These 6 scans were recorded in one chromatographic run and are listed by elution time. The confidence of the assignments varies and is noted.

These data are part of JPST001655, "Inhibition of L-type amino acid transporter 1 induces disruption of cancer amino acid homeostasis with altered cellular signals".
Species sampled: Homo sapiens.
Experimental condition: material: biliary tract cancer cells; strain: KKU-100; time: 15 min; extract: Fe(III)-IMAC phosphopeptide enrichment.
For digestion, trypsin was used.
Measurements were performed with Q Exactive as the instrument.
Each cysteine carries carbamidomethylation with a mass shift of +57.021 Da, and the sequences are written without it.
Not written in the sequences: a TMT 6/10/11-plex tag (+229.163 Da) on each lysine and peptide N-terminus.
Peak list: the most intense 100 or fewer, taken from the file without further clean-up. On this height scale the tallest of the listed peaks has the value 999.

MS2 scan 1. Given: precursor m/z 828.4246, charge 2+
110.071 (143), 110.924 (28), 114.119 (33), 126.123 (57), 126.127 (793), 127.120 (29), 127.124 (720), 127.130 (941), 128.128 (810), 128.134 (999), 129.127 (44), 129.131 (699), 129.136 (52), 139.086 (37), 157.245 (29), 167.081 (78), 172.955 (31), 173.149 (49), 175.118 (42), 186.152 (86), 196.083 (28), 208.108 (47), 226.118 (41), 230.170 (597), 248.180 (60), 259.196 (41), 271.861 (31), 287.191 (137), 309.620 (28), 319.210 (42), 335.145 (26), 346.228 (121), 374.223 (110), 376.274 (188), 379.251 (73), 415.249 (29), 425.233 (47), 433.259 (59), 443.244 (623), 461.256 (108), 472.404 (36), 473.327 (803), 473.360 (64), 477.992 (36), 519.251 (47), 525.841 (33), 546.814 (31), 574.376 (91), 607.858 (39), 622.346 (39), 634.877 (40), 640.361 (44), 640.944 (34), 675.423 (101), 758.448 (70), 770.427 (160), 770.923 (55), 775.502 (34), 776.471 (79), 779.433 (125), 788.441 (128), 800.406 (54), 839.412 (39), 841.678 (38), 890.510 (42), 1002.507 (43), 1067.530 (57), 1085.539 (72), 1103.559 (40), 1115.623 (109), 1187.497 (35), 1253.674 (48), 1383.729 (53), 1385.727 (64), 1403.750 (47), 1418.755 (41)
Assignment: GSS[+79.9663]PQNTTTPK
Confidence: 95%
Other possibilities: none in contention
Modified residues: phosphorylation on S3
Mass error: +0.8 ppm
Explained intensity: 77%
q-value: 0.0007
What each peak is: 376.274 y1 +K, 473.327 y2 +P, 574.376 y3 +T, 675.423 y4 +T, 776.471 y5 +T, 890.510 y6 +N, 1115.623 y8 +PQ, 287.191 b1 +G, 374.223 b2 +S, 443.244 b3-H3PO4, 1085.539 b9-H3PO4, 259.196 a1, 346.228 a2, 779.433 precursor-H3PO4²⁺, 226.118 internal PQ, 230.170 cleaved tag, 126.123 reporter ion, 126.127 reporter ion, 127.120 reporter ion, 127.124 reporter ion, 127.130 reporter ion, 128.128 reporter ion, 128.134 reporter ion, 129.127 reporter ion, 129.131 reporter ion, 129.136 reporter ion

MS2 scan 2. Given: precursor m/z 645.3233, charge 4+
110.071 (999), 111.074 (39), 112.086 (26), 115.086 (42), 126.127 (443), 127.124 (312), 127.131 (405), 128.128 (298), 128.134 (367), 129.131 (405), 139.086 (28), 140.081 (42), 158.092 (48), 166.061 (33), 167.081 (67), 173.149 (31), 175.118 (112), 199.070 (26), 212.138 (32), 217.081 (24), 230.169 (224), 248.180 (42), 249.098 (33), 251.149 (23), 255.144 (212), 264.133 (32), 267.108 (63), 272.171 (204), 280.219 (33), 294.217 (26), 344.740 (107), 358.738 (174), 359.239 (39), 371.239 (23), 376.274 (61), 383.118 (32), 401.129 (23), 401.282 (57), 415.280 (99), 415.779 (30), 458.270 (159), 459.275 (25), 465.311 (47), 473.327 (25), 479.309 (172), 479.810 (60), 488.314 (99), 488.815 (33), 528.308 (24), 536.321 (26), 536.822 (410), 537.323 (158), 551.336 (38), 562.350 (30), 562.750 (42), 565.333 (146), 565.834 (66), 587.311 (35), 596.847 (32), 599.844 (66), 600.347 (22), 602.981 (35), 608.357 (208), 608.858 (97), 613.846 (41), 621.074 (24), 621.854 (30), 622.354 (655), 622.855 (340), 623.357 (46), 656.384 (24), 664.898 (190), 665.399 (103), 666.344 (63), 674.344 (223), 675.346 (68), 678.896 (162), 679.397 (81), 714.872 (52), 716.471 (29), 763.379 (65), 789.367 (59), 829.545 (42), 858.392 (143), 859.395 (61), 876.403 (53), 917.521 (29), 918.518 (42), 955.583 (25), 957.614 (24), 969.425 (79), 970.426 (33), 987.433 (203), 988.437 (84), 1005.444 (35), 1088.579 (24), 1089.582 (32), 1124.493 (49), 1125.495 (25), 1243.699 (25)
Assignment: KEIQN[+0.9840]GNLHES[+79.9663]DSESVPR
Confidence: 90%
Other possibilities: none in contention
Modified residues: deamidation on N5 and phosphorylation on S11
Mass error: +6.3 ppm
Explained intensity: 78%
What each peak is: 175.118 y1 +R, 272.171 y2 +P, 371.239 y3 +V, 458.270 y4 +S, 587.311 y5 +E, 674.344 y6 +S, 789.367 y7 +D, 294.217 b1²⁺ +K, 716.471 b2 +E, 358.738 b2²⁺, 829.545 b3 +I, 415.280 b3²⁺, 957.614 b4 +Q, 479.309 b4²⁺, 536.822 b5²⁺ +N[+0.9840], 565.333 b6²⁺ +G, 1243.699 b7 +N, 622.354 b7²⁺, 678.896 b8²⁺ +L, 158.092 y1-NH3, 255.144 y2-NH3, 858.392 y8-H3PO4, 987.433 y9-H3PO4, 1124.493 y10-H3PO4, 562.750 y10-H3PO4²⁺, 528.308 b5-NH3²⁺, 613.846 b7-NH3²⁺, 199.070 internal SE-H2O, 217.081 internal SE, 249.098 internal HE-H2O, 251.149 internal LH, 267.108 internal HE, 110.071 imm H, 112.086 imm R-NH3, 230.169 cleaved tag, 126.127 reporter ion, 127.124 reporter ion, 127.131 reporter ion, 128.128 reporter ion, 128.134 reporter ion, 129.131 reporter ion, 111.074 imm H M+1, 359.239 b2²⁺ M+1, 415.779 b3²⁺ M+1, 459.275 y4 M+1, 479.810 b4²⁺ M+1, 537.323 b5²⁺ M+1, 565.834 b6²⁺ M+1, 622.855 b7²⁺ M+1, 623.357 b7²⁺ M+2, 675.346 y6 M+1, 679.397 b8²⁺ M+1, 859.395 y8-H3PO4 M+1, 988.437 y9-H3PO4 M+1, 1125.495 y10-H3PO4 M+1

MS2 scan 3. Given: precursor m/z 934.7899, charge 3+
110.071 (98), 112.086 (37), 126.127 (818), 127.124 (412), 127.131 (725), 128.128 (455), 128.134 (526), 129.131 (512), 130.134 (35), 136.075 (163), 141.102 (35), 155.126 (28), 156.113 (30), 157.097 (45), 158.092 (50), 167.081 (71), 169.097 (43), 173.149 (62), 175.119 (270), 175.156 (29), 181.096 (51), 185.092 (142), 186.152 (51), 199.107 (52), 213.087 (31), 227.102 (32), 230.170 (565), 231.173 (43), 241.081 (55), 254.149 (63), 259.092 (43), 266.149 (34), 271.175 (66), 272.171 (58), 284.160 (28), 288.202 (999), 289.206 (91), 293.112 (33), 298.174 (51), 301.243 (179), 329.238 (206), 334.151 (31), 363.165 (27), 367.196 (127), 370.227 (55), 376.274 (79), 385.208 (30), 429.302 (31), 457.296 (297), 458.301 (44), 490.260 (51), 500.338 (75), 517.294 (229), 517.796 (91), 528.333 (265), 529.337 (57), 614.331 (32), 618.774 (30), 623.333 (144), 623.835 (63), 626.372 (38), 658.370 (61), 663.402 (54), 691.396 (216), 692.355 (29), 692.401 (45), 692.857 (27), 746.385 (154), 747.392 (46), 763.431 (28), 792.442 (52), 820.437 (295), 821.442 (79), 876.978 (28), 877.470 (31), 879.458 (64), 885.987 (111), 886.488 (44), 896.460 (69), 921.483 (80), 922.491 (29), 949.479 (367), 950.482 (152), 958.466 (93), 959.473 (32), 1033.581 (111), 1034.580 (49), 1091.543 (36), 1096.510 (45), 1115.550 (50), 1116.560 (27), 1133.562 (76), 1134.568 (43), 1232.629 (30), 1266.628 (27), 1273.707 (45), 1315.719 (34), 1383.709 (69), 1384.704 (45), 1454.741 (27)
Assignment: VQAYEEPSVAS[+79.9663]SPN[+0.9840]GKESDLR
Confidence: 90%
Other possibilities: none in contention
Modified residues: phosphorylation on S11 and deamidation on N14
Mass error: -1.7 ppm
Explained intensity: 82%
What each peak is: 175.119 y1 +R, 288.202 y2 +L, 490.260 y4 +SD, 1033.581 y7 +GKE, 517.294 y7²⁺, 623.333 y9²⁺ +PN[+0.9840], 329.238 b1 +V, 457.296 b2 +Q, 528.333 b3 +A, 691.396 b4 +Y, 820.437 b5 +E, 949.479 b6 +E, 1133.562 b8 +PS, 1232.629 b9 +V, 158.092 y1-NH3, 271.175 y2-NH3, 614.331 y9-H2O²⁺, 1115.550 b8-H2O, 301.243 a1, 429.302 a2, 500.338 a3, 663.402 a4, 792.442 a5, 921.483 a6, 157.097 internal PS-CO, 167.081 internal PS-H2O, 185.092 internal PS, 199.107 internal EP-CO, 213.087 internal PN[+0.9840], 227.102 internal EP, 241.081 internal EE-H2O, 259.092 internal EE, 266.149 internal PSV-H2O, 284.160 internal PSV, 293.112 internal YE, 363.165 internal QAY, 112.086 imm R-NH3, 136.075 imm Y, 230.170 cleaved tag, 126.127 reporter ion, 127.124 reporter ion, 127.131 reporter ion, 128.128 reporter ion, 128.134 reporter ion, 129.131 reporter ion, 130.134 reporter ion, 231.173 cleaved tag M+1, 289.206 y2 M+1, 458.301 b2 M+1, 517.796 y7²⁺ M+1, 529.337 b3 M+1, 623.835 y9²⁺ M+1, 692.401 b4 M+1, 821.442 b5 M+1, 922.491 a6 M+1, 950.482 b6 M+1, 1034.580 y7 M+1, 1116.560 b8-H2O M+1, 1134.568 b8 M+1

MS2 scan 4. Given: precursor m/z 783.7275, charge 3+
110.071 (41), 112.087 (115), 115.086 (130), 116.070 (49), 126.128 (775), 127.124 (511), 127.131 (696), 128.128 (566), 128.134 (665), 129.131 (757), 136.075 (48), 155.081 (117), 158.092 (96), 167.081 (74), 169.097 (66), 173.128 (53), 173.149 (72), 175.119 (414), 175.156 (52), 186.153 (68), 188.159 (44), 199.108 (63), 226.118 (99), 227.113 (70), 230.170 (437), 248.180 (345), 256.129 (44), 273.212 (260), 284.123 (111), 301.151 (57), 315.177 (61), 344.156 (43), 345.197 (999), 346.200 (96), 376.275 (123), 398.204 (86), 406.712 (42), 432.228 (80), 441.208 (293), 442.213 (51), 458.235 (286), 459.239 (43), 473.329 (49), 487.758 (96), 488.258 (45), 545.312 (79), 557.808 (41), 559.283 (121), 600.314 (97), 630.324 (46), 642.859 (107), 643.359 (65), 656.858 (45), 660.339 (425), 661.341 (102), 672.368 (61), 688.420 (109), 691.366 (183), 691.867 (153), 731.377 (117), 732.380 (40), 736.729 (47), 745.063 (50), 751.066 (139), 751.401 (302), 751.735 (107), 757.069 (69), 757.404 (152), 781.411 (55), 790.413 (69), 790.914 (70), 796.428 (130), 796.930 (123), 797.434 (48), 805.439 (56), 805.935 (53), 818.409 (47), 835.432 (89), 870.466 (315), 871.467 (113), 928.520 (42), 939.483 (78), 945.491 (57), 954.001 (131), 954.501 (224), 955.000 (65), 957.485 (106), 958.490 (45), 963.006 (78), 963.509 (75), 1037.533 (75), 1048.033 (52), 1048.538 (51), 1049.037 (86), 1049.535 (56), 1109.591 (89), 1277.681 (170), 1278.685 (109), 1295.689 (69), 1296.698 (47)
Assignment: N[+0.9840]S[+79.9663]LDASRPAGLSPTLTPGER
Confidence: 80%
Other possibilities: NSLDASRPAGLS[+79.9663]PTLTPGER via the M+1 peak - 10%
What each peak is (top candidate): 175.119 y1 +R, 458.235 y4 +PGE, 559.283 y5 +T, 672.368 y6 +L, 870.466 y8 +PT, 1295.689 y13, 805.439 y16²⁺ +ASR, 345.197 b1 +N[+0.9840], 158.092 y1-NH3, 344.156 y3-NH3, 441.208 y4-NH3, 939.483 y9-H2O, 1109.591 y11-H2O, 1277.681 y13-H2O, 796.428 y16-H2O²⁺, 954.001 y19-H3PO4²⁺, 691.366 b12-H3PO4²⁺, 790.413 b14-H3PO4²⁺, 751.066 precursor-H3PO4³⁺, 226.118 internal PAG, 256.129 internal TPG, 284.123 internal PGE, 315.177 internal ASR, 112.087 imm R-NH3, 230.170 cleaved tag, 126.128 reporter ion, 127.124 reporter ion, 127.131 reporter ion, 128.128 reporter ion, 128.134 reporter ion, 129.131 reporter ion, 346.200 b1 M+1, 442.213 y4-NH3 M+1, 459.239 y4 M+1, 691.867 b12-H3PO4²⁺ M+1, 751.401 precursor-H3PO4³⁺ M+1, 751.735 precursor-H3PO4³⁺ M+2, 790.914 b14-H3PO4²⁺ M+1, 796.930 y16-H2O²⁺ M+1, 797.434 y16-H2O²⁺ M+2, 805.935 y16²⁺ M+1, 871.467 y8 M+1, 954.501 y19-H3PO4²⁺ M+1, 955.000 y19-H3PO4²⁺ M+2, 1278.685 y13-H2O M+1, 1296.698 y13 M+1

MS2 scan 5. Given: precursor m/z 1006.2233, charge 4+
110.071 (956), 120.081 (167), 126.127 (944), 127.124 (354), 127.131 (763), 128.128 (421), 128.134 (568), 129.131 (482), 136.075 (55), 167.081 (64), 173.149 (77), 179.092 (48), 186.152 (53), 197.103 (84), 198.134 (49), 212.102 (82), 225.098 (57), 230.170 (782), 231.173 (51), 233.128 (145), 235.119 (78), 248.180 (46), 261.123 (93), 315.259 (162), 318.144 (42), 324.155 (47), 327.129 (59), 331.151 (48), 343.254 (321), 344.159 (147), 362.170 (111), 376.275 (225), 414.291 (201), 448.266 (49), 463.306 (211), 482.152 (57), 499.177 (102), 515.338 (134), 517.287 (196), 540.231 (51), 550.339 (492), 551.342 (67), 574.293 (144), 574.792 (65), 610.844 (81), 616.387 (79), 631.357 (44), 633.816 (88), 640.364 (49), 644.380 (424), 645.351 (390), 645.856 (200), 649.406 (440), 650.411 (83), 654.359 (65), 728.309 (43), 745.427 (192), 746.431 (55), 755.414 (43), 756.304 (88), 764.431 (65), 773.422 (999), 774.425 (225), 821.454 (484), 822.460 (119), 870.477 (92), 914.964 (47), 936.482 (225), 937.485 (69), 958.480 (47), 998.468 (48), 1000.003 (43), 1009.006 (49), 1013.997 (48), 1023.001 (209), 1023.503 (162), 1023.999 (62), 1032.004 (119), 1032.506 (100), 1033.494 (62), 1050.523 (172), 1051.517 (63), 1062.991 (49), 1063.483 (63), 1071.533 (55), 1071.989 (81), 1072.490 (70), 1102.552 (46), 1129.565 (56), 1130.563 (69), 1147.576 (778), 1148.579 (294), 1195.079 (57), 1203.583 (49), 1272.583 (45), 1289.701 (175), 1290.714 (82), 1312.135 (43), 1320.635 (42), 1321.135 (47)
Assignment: LATEEPPPRSPPESESEPY[+79.9663]TFSHPNN[+0.9840]GDVSSK
Confidence: 85%
Other possibilities: another sequence or form - 15%
Modified residues: phosphorylation on Y19 and deamidation on N26
Mass error: -0.8 ppm
Explained intensity: 87%
What each peak is: 376.275 y1 +K, 463.306 y2 +S, 550.339 y3 +S, 649.406 y4 +V, 764.431 y5 +D, 821.454 y6 +G, 936.482 y7 +N[+0.9840], 1050.523 y8 +N, 1147.576 y9 +P, 574.293 y9²⁺, 343.254 b1 +L, 414.291 b2 +A, 515.338 b3 +T, 644.380 b4 +E, 773.422 b5 +E, 870.477 b6 +P, 610.844 b9²⁺ +PPR, 654.359 b10²⁺ +S, 1032.004 b17²⁺, 1033.494 y8-NH3, 1129.565 y9-H2O, 633.816 y10-H2O²⁺, 755.414 b5-H2O, 1289.701 b10-H2O, 645.351 b10-H2O²⁺, 914.964 b15-H2O²⁺, 958.480 b16-H2O²⁺, 1023.001 b17-H2O²⁺, 1071.533 b18-H2O²⁺, 315.259 a1, 616.387 a4, 745.427 a5, 197.103 internal SH-CO, 212.102 internal PN, 225.098 internal SH, 235.119 internal HP, 324.155 internal EPP, 327.129 internal PNN[+0.9840], 448.266 internal PPPR, 499.177 internal PNN[+0.9840]GD, 540.231 internal PPESE, 110.071 imm H, 120.081 imm F, 136.075 imm Y, 230.170 cleaved tag, 126.127 reporter ion, 127.124 reporter ion, 127.131 reporter ion, 128.128 reporter ion, 128.134 reporter ion, 129.131 reporter ion, 231.173 cleaved tag M+1, 551.342 y3 M+1, 574.792 y9²⁺ M+1, 645.856 b10-H2O²⁺ M+1, 650.411 y4 M+1, 746.431 a5 M+1, 774.425 b5 M+1, 822.460 y6 M+1, 937.485 y7 M+1, 1023.503 b17-H2O²⁺ M+1, 1023.999 b17-H2O²⁺ M+2, 1032.506 b17²⁺ M+1, 1051.517 y8 M+1, 1130.563 y9-H2O M+1, 1148.579 y9 M+1, 1290.714 b10-H2O M+1

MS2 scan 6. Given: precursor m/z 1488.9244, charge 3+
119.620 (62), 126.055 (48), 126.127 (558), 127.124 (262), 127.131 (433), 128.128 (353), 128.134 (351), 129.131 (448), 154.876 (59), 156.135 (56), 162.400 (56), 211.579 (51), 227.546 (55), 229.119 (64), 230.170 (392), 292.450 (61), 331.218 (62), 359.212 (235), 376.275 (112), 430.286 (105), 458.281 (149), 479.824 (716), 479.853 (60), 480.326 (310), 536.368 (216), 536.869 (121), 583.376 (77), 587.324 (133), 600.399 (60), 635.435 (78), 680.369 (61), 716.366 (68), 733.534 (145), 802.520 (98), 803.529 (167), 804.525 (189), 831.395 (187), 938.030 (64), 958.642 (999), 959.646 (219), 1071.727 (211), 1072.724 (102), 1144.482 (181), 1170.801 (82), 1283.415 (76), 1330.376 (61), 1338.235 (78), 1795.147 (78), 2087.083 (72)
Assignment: EVEEDS[+79.9663]EDEEM[+15.9949]S[+79.9663]EDEEDDS[+79.9663]S[+79.9663]GEEVVIPQKK
Confidence: 85%
Other possibilities: another sequence or form - 15%
Modified residues: phosphorylation on S6, oxidation on M11, phosphorylation on S12, phosphorylation on S19 and phosphorylation on S20
Mass error: +1.8 ppm
Explained intensity: 83%
What each peak is: 376.275 y1 +K, 733.534 y2 +K, 958.642 y4 +PQ, 479.824 y4²⁺, 1071.727 y5 +I, 536.368 y5²⁺, 1170.801 y6 +V, 635.435 y7²⁺ +V, 359.212 b1 +E, 458.281 b2 +V, 587.324 b3 +E, 716.366 b4 +E, 831.395 b5 +D, 1144.482 b8-H3PO4, 331.218 a1, 430.286 a2, 229.119 internal VE, 583.376 internal PQK, 230.170 cleaved tag, 126.127 reporter ion, 127.124 reporter ion, 127.131 reporter ion, 128.128 reporter ion, 128.134 reporter ion, 129.131 reporter ion, 480.326 y4²⁺ M+1, 536.869 y5²⁺ M+1, 959.646 y4 M+1, 1072.724 y5 M+1